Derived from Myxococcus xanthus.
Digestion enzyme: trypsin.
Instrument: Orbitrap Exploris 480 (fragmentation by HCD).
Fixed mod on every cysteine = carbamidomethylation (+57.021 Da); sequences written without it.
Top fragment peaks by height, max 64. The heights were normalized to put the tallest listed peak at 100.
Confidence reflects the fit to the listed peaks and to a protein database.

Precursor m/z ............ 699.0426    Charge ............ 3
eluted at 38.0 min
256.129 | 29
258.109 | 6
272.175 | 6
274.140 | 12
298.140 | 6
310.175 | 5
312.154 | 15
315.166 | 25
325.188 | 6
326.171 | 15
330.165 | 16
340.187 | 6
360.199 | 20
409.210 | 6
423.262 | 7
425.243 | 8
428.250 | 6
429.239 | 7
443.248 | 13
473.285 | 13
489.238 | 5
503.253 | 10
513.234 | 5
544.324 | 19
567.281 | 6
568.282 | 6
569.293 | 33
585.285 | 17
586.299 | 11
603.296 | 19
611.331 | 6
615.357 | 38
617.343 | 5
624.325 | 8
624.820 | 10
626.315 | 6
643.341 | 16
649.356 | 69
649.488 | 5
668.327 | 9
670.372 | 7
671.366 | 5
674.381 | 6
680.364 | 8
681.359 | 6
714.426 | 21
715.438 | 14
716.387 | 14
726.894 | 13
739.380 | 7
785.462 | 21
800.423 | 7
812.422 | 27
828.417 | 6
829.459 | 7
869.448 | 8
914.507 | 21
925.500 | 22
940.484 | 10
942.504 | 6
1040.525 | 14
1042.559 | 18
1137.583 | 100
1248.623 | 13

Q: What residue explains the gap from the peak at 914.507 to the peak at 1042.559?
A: Difference 128.052, in line with glutamine (Q) (residue mass 128.059).

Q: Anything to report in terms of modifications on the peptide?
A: Modifications to report: none.

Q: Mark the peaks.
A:
360.199  y3 +GQR
473.285  y4 +L
544.324  y5 +A
615.357  y6 +A
714.426  y7 +V
785.462  y8 +A
914.507  y9 +E
1042.559  y10 +Q
726.894  y14^2
315.166  b3 +SQV
428.250  b4 +L
643.341  b7 +SGA
940.484  b10 +PEA
298.140  b3-NH3
626.315  b7-NH3
668.327  int(PEALQE)

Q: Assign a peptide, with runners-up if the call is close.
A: {"SQVLSGAPEALQEAVAALGQR": "99%"}
Probably co-isolated: SSVLDTILQPDLYPELYK (3+), giving b3 274.140, y2 310.175, y3 423.262, b6 603.296, y5 649.356, b7 716.387, y6 812.422, y7 925.500, y8 1040.525, y9 1137.583